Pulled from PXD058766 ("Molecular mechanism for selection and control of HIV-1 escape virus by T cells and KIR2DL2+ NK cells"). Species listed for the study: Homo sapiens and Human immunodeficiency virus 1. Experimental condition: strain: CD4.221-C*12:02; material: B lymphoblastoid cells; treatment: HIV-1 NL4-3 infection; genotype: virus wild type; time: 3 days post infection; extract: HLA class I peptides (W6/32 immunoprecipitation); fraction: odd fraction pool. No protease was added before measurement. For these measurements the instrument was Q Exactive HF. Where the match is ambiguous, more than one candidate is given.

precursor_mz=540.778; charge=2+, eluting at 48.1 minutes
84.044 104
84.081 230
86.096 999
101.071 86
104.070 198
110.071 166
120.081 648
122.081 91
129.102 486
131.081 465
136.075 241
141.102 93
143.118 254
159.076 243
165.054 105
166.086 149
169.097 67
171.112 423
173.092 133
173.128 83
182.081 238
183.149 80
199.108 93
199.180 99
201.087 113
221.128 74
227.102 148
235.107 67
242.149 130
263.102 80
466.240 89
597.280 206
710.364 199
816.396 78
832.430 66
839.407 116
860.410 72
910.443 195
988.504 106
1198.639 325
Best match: VAAEIMQRY, 99%
Chemical formula: C47H77N13O14S
Calculated mass: 1079.5434 Da
Matched intensity: 42%
Bonds covered: 6 of 8
Taxon: Homo sapiens
Observed mass: 1079.541 Da
Residues the ladder does not order: V1-A2, Q7-R8
Labelled peaks:
84.044 104 immonium E-H2O
84.081 230 unassigned
86.096 999 immonium L/I
101.071 86 immonium Q
104.070 198 unassigned
110.071 166 unassigned
120.081 648 unassigned
122.081 91 unassigned
129.102 486 unassigned
131.081 465 unassigned
136.075 241 immonium Y
141.102 93 unassigned
143.118 254 a2+
159.076 243 unassigned
165.054 105 unassigned
166.086 149 unassigned
169.097 67 unassigned
171.112 423 b2+
173.092 133 unassigned
173.128 83 unassigned
182.081 238 y1+
183.149 80 unassigned
199.108 93 unassigned
199.180 99 unassigned
201.087 113 unassigned
221.128 74 unassigned
227.102 148 unassigned
235.107 67 unassigned
242.149 130 b3+
263.102 80 unassigned
466.240 89 y3+
597.280 206 y4+
710.364 199 y5+
816.396 78 unassigned
832.430 66 unassigned
839.407 116 y6+
860.410 72 unassigned
910.443 195 y7+
988.504 106 unassigned
1198.639 325 unassigned